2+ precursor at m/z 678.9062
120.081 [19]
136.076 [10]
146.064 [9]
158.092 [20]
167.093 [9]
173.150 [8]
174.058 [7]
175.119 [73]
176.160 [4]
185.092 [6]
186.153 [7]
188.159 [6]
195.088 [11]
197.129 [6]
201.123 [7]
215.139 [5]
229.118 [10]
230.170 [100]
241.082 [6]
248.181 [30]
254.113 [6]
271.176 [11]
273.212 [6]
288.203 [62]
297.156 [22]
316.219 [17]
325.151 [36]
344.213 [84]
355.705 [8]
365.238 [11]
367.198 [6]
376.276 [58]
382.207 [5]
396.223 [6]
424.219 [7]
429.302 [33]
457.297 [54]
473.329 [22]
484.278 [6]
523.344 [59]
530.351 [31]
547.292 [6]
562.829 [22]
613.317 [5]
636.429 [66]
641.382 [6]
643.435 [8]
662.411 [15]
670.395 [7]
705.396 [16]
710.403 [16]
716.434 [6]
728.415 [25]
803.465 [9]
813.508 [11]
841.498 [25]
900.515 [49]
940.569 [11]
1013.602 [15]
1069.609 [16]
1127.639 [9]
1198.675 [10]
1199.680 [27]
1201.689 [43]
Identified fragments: 175.119 = y1, 288.203 = y2, 716.434 = y6, 803.465 = y7, 900.515 = y8, 1013.602 = y9, 344.213 = b1, 457.297 = b2, 641.382 = b4, 728.415 = b5, 841.498 = b6, 940.569 = b7, 1069.609 = b8, 158.092 = y1-NH3, 271.176 = y2-NH3, 710.403 = b5-H2O, 316.219 = a1, 429.302 = a2, 813.508 = a6, 670.395 = p-NH3^2, 185.092 = PS internal, 201.123 = SL internal, 229.118 = VE internal, 484.278 = PSSLV internal, 613.317 = PSSLVE internal, 230.170 = intact tag
Rank 1: [TMT6plex]-NLPSSLVELR (99%)
Modified residues: a TMT 6/10/11-plex tag on the N-terminus
Theoretical neutral mass: 1355.7976 Da
Cleavages seen: 9 of 9
Species: Homo sapiens
Specificity: one end was not made by the enzyme
Stretches of unproven order: none

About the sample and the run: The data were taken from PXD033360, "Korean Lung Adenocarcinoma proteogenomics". The material is from Homo sapiens. Conditions of this sample: material: lung tissue; clinical group: never-smoker lung adenocarcinoma without EGFR or ALK alteration; extract: tryptic peptides, high-pH reversed-phase fraction, global proteome; fraction: 5. Proteolysis was carried out with trypsin. Fragmentation by HCD; spectra measured on Q Exactive.